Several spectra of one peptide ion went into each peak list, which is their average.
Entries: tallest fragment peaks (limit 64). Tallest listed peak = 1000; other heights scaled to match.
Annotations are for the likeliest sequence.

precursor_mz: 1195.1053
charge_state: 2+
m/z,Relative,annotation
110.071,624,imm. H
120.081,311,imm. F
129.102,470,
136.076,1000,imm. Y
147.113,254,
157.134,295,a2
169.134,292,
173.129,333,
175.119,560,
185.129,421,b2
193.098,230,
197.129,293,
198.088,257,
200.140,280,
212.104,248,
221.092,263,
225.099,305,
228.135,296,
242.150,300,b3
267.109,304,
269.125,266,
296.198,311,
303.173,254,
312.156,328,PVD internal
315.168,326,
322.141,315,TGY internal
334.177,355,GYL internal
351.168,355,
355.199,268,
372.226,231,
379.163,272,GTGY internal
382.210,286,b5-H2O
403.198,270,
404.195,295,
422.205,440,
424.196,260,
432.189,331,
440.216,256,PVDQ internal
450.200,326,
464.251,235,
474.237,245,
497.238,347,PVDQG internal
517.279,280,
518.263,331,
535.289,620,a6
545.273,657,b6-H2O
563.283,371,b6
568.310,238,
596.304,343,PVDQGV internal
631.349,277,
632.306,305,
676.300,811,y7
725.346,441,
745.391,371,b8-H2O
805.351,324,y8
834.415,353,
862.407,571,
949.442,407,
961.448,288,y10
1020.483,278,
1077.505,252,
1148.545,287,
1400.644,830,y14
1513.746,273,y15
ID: LAGTGYLSILPVDQGVEHSAGASF
How sure: 0.90
Also possible: none
Chemical formula: C107H165N27O35 | Calculated monoisotopic mass: 2388.1961 Da | Intensity explained: 44% | Bonds covered: 8 of 23 | From protein: Fructose-bisphosphate aldolase class 1 (fbaB, P0A991) | Stretches of unproven order: L1-A2, T4-Y6, L7-I9, P11-Q14, G15-V16, H18-F24

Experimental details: The sample was obtained from Escherichia coli. Fragment ions were generated by HCD.